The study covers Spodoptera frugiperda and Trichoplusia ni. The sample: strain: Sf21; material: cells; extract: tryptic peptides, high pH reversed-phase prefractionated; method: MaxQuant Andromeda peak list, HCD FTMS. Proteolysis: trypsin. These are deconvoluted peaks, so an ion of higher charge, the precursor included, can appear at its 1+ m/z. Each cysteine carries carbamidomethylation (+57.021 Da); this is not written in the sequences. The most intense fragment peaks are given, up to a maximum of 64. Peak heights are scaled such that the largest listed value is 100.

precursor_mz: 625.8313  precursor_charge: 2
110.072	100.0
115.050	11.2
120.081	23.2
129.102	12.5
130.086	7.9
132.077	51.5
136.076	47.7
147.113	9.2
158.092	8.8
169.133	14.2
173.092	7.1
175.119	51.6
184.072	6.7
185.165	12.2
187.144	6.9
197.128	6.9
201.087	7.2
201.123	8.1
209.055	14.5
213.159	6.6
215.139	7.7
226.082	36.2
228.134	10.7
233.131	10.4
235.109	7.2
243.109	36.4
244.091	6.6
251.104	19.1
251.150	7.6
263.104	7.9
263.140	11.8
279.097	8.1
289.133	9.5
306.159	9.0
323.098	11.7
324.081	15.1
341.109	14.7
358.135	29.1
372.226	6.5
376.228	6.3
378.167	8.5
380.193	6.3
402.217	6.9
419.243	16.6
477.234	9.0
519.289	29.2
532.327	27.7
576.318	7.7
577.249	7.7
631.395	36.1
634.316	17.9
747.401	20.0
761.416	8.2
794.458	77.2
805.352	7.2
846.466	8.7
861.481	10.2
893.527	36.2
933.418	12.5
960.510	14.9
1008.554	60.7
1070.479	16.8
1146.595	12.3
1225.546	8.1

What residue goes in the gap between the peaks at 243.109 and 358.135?
The gap equals 115.026 and corresponds to aspartate (D), which has a residue mass of 115.027.

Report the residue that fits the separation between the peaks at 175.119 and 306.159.
That is a gap of 131.040, so it matches methionine (M) (residue mass 131.040).

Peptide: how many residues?
10 amino acid residues.

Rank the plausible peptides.
NQDVYVILMR (very high)

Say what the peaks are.
136.076 is Imm-Y, 158.092 is y(1)-NH3+, 175.119 is y(1)+, 185.165 is VI-CO internal, 213.159 is VI internal, 226.082 is b(2)-NH3+, 243.109 is b(2)+, 244.091 is QD internal, 263.140 is VY internal, 289.133 is y(2)-NH3+, 306.159 is y(2)+, 341.109 is b(3)-NH3+, 358.135 is b(3)+, 378.167 is DVY internal, 402.217 is y(3)-NH3+, 419.243 is y(3)+, 477.234 is DVYV internal, 532.327 is y(4)+, 631.395 is y(5)+, 794.458 is y(6)+, 893.527 is y(7)+, 1008.554 is y(8)+

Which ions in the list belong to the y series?
y1, y2, y3, y4, y5, y6, y7 and y8.

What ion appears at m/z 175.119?
The peak at m/z 175.119 is assigned to y(1)+, which represents the last residue (R), charge 1+.

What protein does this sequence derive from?
SFRICE_000195 (LOC118281907, A0A2H1VZG8, Spodoptera frugiperda), residues 697 to 706; the same sequence is also encoded elsewhere (other genes: 1).